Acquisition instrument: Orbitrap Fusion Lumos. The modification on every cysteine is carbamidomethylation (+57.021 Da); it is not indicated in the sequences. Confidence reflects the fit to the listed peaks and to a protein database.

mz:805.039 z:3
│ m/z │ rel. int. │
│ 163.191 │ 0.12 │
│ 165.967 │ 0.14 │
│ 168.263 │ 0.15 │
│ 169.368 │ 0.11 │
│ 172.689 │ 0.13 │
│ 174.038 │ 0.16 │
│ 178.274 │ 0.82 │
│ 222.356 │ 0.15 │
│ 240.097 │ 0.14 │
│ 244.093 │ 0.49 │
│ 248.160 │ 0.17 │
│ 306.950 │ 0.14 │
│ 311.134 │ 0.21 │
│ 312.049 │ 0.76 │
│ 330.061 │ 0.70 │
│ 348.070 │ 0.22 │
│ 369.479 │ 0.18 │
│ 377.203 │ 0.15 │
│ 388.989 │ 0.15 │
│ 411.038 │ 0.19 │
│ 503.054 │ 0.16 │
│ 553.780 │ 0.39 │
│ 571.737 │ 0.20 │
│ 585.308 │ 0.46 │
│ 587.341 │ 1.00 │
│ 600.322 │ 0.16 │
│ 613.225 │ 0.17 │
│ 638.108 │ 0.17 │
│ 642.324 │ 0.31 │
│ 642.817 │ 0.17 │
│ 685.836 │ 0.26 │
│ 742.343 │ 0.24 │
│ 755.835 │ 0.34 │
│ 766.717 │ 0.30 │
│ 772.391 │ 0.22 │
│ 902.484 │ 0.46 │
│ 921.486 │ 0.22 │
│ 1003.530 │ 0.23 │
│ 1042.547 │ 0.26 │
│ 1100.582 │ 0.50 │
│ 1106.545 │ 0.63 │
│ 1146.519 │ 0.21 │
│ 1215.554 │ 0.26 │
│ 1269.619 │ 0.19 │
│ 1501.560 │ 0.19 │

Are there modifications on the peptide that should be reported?
Yes, the following: phosphorylation on S11.

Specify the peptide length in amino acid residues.
21 residues in total.

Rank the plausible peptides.
DQETKESITNS(+79.97)PTSEVPIETK
Est. probability: 0.90
Close rivals: DQETKES(+79.97)ITNSPTSEVPIETK (prob. 0.05)

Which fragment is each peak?
b2 (244.093), y2 (248.160), y3 (377.203), y11-H3PO4(2+) (585.308), y5 (587.341), y12-H3PO4(2+) (642.324), y12-H3PO4(2+) 13C (642.817), y8 (902.484), y17-H3PO4(2+) (921.486), y9 (1003.530), y10 (1100.582), b10 (1146.519), b11-H3PO4 (1215.554)

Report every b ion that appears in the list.
b2 and b10.

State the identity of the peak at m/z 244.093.
m/z 244.093 corresponds to b2, i.e. the first 2 residues (DQ), charge 1+.